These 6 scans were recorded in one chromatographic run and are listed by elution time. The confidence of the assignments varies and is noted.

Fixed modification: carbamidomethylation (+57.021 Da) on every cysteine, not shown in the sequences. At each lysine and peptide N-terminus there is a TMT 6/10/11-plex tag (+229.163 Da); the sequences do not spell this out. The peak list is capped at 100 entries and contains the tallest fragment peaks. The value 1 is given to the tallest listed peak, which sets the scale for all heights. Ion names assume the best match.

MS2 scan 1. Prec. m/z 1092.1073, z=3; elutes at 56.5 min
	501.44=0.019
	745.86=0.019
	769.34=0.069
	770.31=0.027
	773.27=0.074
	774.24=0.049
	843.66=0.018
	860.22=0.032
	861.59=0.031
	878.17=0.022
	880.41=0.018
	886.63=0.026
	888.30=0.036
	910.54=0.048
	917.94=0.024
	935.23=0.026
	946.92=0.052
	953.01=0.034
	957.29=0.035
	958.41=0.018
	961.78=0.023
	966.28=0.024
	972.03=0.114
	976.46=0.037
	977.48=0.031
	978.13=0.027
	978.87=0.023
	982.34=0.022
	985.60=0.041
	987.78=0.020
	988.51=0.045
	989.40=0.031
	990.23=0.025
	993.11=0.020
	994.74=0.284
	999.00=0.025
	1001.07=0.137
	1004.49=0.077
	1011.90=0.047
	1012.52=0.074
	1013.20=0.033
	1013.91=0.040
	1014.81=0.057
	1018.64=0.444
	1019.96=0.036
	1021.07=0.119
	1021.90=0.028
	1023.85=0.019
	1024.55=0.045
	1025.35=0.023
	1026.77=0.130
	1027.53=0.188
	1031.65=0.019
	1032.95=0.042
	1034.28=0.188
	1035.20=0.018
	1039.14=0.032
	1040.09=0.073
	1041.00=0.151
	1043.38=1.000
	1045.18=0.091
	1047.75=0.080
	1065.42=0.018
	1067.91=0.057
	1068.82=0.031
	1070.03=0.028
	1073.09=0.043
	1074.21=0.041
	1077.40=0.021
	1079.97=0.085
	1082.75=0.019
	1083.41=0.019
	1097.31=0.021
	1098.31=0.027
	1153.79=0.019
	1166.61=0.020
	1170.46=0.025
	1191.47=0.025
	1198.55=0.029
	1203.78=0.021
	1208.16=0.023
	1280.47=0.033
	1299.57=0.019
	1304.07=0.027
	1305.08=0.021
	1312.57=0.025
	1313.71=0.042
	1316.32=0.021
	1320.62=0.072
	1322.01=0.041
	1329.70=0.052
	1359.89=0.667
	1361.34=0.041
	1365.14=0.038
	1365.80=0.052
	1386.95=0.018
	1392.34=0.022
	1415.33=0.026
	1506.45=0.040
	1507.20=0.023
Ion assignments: 1079.97 -> y_9; 773.27 -> b_5; 860.22 -> b_6 +S; 1191.47 -> b_9 +ETT; 1041.00 -> b_15^2+; 1280.47 -> b_19-H3PO4^2+; 1359.89 -> b_21-H3PO4^2+ or y_23-H3PO4^2+
Top candidate: DLSEVSETTESTDVKDS[Phospho]S[Phospho]EASDS[Phospho]AS
Confidence in the match: 25%
Other candidates: DLSEVSETTESTDVKDS[Phospho]S[Phospho]EAS[Phospho]DSAS (prob. 20%); DLSEVSETTES[Phospho]TDVKDS[Phospho]SEAS[Phospho]DSAS (prob. 10%); DLSEVSETTES[Phospho]TDVKDSS[Phospho]EAS[Phospho]DSAS (prob. 10%); something unlisted (prob. 35%)
The site of the modification is ambiguous.

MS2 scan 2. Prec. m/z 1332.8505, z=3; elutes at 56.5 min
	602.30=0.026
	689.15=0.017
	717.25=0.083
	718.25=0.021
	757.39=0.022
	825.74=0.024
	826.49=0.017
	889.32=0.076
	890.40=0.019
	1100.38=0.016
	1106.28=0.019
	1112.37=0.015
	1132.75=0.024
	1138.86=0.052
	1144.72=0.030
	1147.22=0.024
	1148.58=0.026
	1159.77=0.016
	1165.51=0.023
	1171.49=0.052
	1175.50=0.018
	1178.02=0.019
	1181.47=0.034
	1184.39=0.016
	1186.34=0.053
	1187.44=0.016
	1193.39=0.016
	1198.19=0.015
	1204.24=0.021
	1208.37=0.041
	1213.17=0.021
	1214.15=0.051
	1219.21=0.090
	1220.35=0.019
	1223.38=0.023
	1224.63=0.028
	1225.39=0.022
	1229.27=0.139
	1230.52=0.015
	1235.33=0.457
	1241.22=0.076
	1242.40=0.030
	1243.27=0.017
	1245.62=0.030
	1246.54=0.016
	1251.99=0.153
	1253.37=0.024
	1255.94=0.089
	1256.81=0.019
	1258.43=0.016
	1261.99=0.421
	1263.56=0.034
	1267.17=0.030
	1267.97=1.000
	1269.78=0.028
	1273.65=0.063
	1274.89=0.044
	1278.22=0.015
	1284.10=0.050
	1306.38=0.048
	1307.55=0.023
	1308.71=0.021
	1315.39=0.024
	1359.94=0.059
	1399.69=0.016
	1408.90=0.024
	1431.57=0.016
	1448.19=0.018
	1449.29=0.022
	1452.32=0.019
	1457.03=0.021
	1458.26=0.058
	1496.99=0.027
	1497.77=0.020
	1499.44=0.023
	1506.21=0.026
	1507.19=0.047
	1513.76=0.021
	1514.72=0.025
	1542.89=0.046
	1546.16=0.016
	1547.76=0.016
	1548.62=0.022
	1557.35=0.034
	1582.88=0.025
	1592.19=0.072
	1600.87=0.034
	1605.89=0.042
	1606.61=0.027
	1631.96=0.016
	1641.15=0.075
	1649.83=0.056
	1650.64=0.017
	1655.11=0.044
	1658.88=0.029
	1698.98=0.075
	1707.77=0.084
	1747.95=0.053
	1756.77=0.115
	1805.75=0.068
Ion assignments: 1148.58 -> y_11; 1315.39 -> y_12 +S[Phospho]; 602.30 -> b_3 +TRD; 717.25 -> b_4 +D; 889.32 -> b_6 +GD; 1235.33 -> y_21-H3PO4^2+; 1513.76 -> b_12-H3PO4; 1605.89 -> b_25-H3PO4^2+; 1698.98 -> b_27-H3PO4^2+; 1251.99 -> b_31-H3PO4^3+; 718.25 -> b_4 isotope; 890.40 -> b_6 isotope
Top candidate: TRDDGDEEGLLT[Phospho]HS[Phospho]EEELEHS[Phospho]QDTDADDGALQ
Confidence in the match: 45%
Other candidates: TRDDGDEEGLLT[Phospho]HS[Phospho]EEELEHSQDT[Phospho]DADDGALQ (prob. 30%); TRDDGDEEGLLT[Phospho]HSEEELEHS[Phospho]QDT[Phospho]DADDGALQ (prob. 15%)
The site of the modification is ambiguous.

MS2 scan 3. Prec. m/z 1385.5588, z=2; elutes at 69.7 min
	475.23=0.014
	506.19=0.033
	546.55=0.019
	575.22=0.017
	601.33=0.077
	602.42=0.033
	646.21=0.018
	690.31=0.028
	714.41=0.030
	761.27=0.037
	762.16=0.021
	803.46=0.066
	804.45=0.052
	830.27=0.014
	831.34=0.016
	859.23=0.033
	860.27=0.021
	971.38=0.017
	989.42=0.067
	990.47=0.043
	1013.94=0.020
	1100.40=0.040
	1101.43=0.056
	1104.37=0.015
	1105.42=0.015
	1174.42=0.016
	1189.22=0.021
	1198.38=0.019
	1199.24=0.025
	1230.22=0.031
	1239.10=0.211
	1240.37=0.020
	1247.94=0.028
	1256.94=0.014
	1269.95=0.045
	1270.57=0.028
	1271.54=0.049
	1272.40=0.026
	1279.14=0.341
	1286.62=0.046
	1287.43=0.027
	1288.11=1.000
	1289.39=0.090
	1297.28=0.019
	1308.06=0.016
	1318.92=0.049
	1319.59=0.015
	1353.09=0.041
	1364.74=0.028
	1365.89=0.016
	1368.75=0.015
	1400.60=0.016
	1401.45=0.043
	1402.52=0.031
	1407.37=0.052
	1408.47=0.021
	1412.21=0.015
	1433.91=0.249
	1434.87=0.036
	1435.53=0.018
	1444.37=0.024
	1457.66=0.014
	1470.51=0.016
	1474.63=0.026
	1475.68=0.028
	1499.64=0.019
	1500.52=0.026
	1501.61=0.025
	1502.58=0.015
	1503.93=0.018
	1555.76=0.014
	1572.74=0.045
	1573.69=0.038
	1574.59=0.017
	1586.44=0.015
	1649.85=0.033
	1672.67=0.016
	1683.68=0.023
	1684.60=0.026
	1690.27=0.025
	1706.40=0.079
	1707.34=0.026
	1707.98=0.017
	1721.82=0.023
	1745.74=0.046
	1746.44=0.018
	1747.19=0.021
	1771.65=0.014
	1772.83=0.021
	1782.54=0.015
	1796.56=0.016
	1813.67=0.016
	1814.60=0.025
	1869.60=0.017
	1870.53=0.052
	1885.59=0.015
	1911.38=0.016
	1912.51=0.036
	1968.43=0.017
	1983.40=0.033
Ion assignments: 690.31 -> y_5; 803.46 -> y_6 +L; 989.42 -> y_8 +AD; 1271.54 -> y_10 +S[Phospho]D; 1572.74 -> y_13 +ADD; 506.19 -> b_2 +YL; 859.23 -> b_5 +S[Phospho]AD; 1474.63 -> y_13-H3PO4; 1813.67 -> y_16-H3PO4; 575.22 -> b_3-H3PO4; 646.21 -> b_4-H3PO4; 761.27 -> b_5-H3PO4; 1100.40 -> b_8-H3PO4; 1286.62 -> b_10-H3PO4; 1401.45 -> b_11-H3PO4; 1683.68 -> b_13-H3PO4; 1869.60 -> b_15-H3PO4; 762.16 -> b_5-H3PO4 isotope; 860.27 -> b_5 isotope; 990.47 -> y_8 isotope; 1272.40 -> y_10 isotope; 1287.43 -> b_10-H3PO4 isotope; 1402.52 -> b_11-H3PO4 isotope; 1475.68 -> y_13-H3PO4 isotope; 1573.69 -> y_13 isotope; 1684.60 -> b_13-H3PO4 isotope
Top candidate: YLS[Phospho]ADS[Phospho]GDADDS[Phospho]DADLGSAVK
Confidence in the match: 90%

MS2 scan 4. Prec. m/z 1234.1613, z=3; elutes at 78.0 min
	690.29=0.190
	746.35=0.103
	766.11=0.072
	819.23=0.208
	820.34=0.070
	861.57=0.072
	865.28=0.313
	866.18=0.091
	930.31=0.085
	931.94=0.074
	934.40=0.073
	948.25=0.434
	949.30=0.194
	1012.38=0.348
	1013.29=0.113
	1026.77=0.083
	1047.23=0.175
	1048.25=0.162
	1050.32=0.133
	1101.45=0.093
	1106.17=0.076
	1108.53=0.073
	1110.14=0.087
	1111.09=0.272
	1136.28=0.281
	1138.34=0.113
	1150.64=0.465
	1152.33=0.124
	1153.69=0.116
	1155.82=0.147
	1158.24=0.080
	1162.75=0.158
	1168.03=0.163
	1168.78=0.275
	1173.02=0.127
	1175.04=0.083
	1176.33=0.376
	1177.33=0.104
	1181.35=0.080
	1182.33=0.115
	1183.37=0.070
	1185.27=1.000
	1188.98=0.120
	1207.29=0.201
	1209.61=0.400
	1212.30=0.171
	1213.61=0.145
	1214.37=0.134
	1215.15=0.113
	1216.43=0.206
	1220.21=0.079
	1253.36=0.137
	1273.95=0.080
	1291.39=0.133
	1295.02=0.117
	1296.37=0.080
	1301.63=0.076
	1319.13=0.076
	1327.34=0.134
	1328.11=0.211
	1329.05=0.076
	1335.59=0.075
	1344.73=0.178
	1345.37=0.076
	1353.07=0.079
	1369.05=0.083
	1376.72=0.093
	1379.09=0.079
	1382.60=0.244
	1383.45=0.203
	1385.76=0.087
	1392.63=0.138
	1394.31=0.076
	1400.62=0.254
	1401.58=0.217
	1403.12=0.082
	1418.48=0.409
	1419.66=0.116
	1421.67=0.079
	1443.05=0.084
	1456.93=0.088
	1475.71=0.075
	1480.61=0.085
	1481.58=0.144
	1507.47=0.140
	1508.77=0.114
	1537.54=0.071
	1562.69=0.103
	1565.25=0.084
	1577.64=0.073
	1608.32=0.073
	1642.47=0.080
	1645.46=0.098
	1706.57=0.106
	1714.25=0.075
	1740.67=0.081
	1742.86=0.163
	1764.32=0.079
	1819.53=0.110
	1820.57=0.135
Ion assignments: 690.29 -> y_5; 819.23 -> y_6 +E; 948.25 -> y_7 +E; 1176.33 -> y_9 +EV; 1291.39 -> y_10 +D; 1507.47 -> y_12 +SE; 1175.04 -> y_19^2+; 766.11 -> b_4; 865.28 -> b_5 +V; 1012.38 -> b_6 +F; 1577.64 -> b_11; 1706.57 -> b_12 +E; 1376.72 -> b_21^2+; 930.31 -> y_7-H2O; 1209.61 -> y_20-H3PO4^2+; 1369.05 -> y_23-H3PO4^2+; 1155.82 -> b_18-H3PO4^2+; 1213.61 -> b_19-H3PO4^2+; 1714.25 -> b_27-H3PO4^2+; 1253.36 -> b_9-H3PO4 or b_19-H2O^2+; 1327.34 -> b_20^2+ or b_21-H3PO4^2+; 1418.48 -> y_23^2+ or y_24-H3PO4^2+; 820.34 -> y_6 isotope; 866.18 -> b_5 isotope; 949.30 -> y_7 isotope; 1013.29 -> b_6 isotope; 1177.33 -> y_9 isotope
Top candidate: YEDEVFGDS[Phospho]EPELDEESEDEVEEEQEER via the M+1 peak
Confidence in the match: 55%
Other candidates: YEDEVFGDSEPELDEES[Phospho]EDEVEEEQEER via the M+1 peak (prob. 45%)
The site of the modification is ambiguous.

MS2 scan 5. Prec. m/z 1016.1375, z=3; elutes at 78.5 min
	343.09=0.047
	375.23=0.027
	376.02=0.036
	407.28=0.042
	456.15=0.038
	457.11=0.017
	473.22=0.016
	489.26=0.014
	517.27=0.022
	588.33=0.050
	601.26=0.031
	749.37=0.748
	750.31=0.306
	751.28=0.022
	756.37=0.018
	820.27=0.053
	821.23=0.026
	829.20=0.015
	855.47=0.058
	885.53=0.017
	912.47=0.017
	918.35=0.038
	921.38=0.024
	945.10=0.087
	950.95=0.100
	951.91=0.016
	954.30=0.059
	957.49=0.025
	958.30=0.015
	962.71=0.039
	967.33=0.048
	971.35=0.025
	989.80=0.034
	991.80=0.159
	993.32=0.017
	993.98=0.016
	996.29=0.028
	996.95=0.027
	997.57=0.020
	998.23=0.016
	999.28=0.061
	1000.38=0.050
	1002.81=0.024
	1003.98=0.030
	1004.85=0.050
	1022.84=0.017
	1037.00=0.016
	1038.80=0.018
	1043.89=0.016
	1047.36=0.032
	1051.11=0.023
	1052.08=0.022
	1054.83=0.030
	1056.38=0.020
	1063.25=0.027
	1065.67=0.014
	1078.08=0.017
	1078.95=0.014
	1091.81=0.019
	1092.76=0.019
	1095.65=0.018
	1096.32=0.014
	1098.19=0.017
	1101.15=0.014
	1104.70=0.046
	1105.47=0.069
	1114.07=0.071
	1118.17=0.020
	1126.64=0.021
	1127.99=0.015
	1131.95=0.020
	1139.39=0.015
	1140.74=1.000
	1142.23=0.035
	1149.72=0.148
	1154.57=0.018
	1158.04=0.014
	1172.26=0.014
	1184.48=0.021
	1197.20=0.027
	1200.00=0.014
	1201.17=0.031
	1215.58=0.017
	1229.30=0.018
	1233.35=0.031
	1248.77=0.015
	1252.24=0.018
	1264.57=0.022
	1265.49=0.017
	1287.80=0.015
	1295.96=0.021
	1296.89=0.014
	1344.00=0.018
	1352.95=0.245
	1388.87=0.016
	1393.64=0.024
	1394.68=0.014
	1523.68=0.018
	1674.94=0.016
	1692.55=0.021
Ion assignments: 343.09 -> y_3 +APR; 456.15 -> y_4 +I; 749.37 -> y_7 +PPV; 375.23 -> y_7^2+; 820.27 -> y_8 +A; 921.38 -> y_9 +T; 517.27 -> b_3 +GTE; 588.33 -> b_4 +A; 855.47 -> b_7 +PAV; 954.30 -> b_8 +V; 1264.57 -> b_10 +T[Phospho]E; 1393.64 -> b_11 +E; 1063.25 -> b_17^2+; 1114.07 -> b_18^2+ +T; 1149.72 -> b_19^2+ +A; 1295.96 -> b_22^2+ +PPV; 1352.95 -> b_23^2+ +I; 989.80 -> b_16-H2O^2+; 1140.74 -> b_19-H2O^2+; 750.31 -> y_7 isotope; 821.23 -> y_8 isotope; 1265.49 -> b_10 isotope; 1394.68 -> b_11 isotope
Top candidate: GTEAPAVVT[Phospho]EEEDDDEETAPPVIAPR
Confidence in the match: 90%

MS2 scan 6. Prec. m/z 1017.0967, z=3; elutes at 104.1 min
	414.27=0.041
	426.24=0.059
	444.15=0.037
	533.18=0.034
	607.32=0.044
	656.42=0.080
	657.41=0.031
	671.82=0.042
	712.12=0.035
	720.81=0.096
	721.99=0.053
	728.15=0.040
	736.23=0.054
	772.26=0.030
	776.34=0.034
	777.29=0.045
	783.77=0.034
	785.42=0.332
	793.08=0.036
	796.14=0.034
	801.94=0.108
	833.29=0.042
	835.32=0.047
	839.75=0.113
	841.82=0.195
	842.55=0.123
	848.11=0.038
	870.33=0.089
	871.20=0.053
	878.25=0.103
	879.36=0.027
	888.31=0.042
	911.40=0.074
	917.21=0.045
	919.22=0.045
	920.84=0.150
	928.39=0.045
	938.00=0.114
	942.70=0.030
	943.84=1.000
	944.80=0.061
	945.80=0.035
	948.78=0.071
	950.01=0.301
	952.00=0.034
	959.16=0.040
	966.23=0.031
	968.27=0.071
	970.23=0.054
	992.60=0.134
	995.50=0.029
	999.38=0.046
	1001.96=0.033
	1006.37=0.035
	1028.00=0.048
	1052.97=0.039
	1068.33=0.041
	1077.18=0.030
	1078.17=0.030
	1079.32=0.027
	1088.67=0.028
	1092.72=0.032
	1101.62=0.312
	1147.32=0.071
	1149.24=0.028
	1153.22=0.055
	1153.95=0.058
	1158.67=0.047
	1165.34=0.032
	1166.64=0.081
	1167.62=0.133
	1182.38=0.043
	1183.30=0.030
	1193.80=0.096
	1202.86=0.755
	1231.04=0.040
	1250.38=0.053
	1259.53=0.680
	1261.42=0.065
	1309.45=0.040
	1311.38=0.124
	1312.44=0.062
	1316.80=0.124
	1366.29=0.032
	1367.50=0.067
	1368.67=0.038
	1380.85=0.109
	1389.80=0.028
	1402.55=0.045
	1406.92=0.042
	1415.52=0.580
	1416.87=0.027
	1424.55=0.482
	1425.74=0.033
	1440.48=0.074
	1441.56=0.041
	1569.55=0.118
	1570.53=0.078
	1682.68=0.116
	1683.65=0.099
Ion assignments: 533.18 -> y_5; 995.50 -> y_9; 1367.50 -> y_13; 414.27 -> b_2 +AL; 772.26 -> b_6; 1068.33 -> b_8 +S[Phospho]E; 1182.38 -> b_9 +N; 1311.38 -> b_10 +E; 1440.48 -> b_11 +E; 720.81 -> b_11^2+; 1569.55 -> b_12 +E; 785.42 -> b_12^2+; 1682.68 -> b_13 +L; 841.82 -> b_13^2+; 870.33 -> b_14^2+ +G; 992.60 -> b_16^2+ +DE; 1101.62 -> b_18^2+ +AM[Oxidation]; 1202.86 -> b_20^2+ +MA; 1316.80 -> b_22^2+ +LD; 1380.85 -> b_23^2+ +Q; 1424.55 -> b_24^2+ +S; 943.84 -> b_16-H3PO4^2+; 1183.30 -> b_9 isotope; 1312.44 -> b_10 isotope; 1368.67 -> y_13 isotope; 1441.56 -> b_11 isotope; 1570.53 -> b_12 isotope; 1683.65 -> b_13 isotope
Top candidate: ALGGEDS[Phospho]ENEEELGDEAM[Oxidation]MALDQSLA
Confidence in the match: 85%
Other candidates: ALGGEDS[Phospho]ENEEELGDEAMM[Oxidation]ALDQSLA (prob. 5%)
The site of the modification is ambiguous.

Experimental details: In terms of species, the sample is from Homo sapiens. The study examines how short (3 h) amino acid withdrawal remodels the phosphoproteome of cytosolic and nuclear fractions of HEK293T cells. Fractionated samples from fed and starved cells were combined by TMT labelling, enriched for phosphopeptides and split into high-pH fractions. Nuclear/cytosolic fractionation; LysC/trypsin digestion, TMT labelling and pooling, Fe-NTA phosphopeptide enrichment, high-pH reversed-phase fractionation (6 fractions); nanoLC on Accucore150 C18, Orbitrap Fusion Lumos, SPS-MS3 TMT. Protease used: trypsin. Setup: Orbitrap Fusion Lumos, CID. Expect fragment mass errors of up to 0.5 m/z.